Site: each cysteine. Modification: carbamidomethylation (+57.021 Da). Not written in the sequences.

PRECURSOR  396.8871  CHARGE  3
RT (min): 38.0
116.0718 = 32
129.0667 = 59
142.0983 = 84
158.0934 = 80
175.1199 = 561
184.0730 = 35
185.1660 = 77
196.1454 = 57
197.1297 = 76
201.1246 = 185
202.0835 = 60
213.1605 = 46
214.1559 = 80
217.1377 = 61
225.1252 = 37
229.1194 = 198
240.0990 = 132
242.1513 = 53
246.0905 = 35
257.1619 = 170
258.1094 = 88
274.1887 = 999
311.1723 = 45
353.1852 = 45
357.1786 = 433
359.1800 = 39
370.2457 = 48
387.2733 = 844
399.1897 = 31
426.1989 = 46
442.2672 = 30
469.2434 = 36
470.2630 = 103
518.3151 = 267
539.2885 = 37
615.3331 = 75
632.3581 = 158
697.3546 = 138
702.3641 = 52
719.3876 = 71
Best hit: VEQLSNMIVR
Probability correct: 0.99
Runners-up: none
Modifications: none
Elemental formula: C50H89N15O16S
Theoretical neutral mass: 1187.6332 Da
Bond coverage: 8 of 9
Organism: Homo sapiens
Residues whose order the peaks leave open: V1-E2
Peak identities: 158.0934 = y1-NH3, 175.1199 = y1, 184.0730 = int(SN-H2O), 185.1660 = int(IV-CO), 201.1246 = a2, 202.0835 = int(SN), 213.1605 = int(IV), 214.1559 = int(QL-CO), 229.1194 = b2, 240.0990 = int(EQ-H2O), 242.1513 = int(QL), 246.0905 = int(NM), 257.1619 = y2-NH3, 258.1094 = int(EQ), 274.1887 = y2, 357.1786 = b3, 370.2457 = y3-NH3, 387.2733 = y3, 442.2672 = a4, 470.2630 = b4, 518.3151 = y4, 539.2885 = b5-H2O, 615.3331 = y5-NH3, 632.3581 = y5, 702.3641 = y6-NH3, 719.3876 = y6

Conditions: The sample comes from Homo sapiens. The protease used was trypsin. Precursors were fragmented using HCD.